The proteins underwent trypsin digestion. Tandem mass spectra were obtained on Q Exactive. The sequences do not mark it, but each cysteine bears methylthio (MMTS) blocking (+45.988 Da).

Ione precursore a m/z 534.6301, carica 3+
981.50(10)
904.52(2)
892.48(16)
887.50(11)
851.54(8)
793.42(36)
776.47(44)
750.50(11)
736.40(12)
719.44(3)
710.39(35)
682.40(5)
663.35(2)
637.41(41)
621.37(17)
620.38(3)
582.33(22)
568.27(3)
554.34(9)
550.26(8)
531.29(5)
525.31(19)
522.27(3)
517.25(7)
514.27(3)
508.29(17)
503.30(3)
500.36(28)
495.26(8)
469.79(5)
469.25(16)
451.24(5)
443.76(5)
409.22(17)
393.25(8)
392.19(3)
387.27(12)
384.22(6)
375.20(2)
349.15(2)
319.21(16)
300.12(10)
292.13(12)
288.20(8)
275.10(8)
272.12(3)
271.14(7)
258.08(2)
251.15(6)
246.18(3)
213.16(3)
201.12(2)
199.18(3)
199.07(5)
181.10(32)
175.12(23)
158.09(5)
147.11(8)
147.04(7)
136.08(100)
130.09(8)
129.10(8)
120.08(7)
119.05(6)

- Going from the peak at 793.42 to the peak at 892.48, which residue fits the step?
  Difference 99.06, in line with valine (V) (residue mass 99.07).

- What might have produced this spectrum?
  NRPTLQVGDLVYAR
Certainty: confident, 99%

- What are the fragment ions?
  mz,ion
175.12,y1
409.22,y3
508.29,y4
621.37,y5
736.40,y6
793.42,y7
892.48,y8
469.25,b4
582.33,b5
710.39,b6
158.09,y1-NH3
392.19,y3-NH3
451.24,b4-H2O
554.34,a5
682.40,a6
213.16,internal LV
272.12,internal VGD
136.08,Y immonium

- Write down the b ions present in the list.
  b4, b5 and b6.

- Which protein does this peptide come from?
  Exosome complex component RRP40 (RRP40, Q08285), residues 109 to 122.